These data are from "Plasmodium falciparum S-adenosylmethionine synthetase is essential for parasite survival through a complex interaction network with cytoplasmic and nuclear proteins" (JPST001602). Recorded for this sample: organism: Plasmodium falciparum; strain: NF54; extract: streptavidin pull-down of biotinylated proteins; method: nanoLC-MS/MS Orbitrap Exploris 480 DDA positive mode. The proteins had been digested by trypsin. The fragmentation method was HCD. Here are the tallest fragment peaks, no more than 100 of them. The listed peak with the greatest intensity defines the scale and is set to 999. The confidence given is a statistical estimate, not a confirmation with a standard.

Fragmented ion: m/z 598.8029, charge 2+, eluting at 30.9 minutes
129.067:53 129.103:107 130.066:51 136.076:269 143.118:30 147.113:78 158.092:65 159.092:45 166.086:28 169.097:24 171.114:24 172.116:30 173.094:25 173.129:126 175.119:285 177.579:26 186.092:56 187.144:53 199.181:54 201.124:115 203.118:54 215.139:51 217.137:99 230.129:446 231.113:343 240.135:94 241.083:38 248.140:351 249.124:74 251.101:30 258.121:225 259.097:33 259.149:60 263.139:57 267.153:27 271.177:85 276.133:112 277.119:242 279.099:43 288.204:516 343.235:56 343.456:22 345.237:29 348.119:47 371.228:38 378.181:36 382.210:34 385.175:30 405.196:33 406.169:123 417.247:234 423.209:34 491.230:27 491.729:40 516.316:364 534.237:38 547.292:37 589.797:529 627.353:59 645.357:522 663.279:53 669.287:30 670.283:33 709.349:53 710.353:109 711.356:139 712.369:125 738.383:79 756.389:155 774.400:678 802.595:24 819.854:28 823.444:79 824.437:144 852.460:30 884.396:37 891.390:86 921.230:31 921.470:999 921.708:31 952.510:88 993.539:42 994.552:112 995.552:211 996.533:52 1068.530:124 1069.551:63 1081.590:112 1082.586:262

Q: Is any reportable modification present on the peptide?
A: No reportable modification.

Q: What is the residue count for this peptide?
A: The peptide is 9 residues long.

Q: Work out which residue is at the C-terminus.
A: R = arginine.

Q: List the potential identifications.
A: QFFEEVEIR
Reliability: 0.99
Not ruled out: none found

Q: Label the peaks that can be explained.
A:
175.12,y1
288.20,y2
417.25,y3
516.32,y4
645.36,y5
774.40,y6
921.47,y7
1068.53,y8
276.13,b2
158.09,y1-NH3
271.18,y2-NH3
627.35,y5-H2O
756.39,y6-H2O
258.12,b2-H2O
405.20,b3-H2O
534.24,b4-H2O
663.28,b5-H2O
891.39,b7-H2O
248.14,a2
589.80,precursor-H2O++
249.12,int. FE-CO
277.12,int. FE

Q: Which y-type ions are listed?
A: y1, y2, y3, y4, y5, y6, y7 and y8.

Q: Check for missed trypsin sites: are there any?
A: Zero.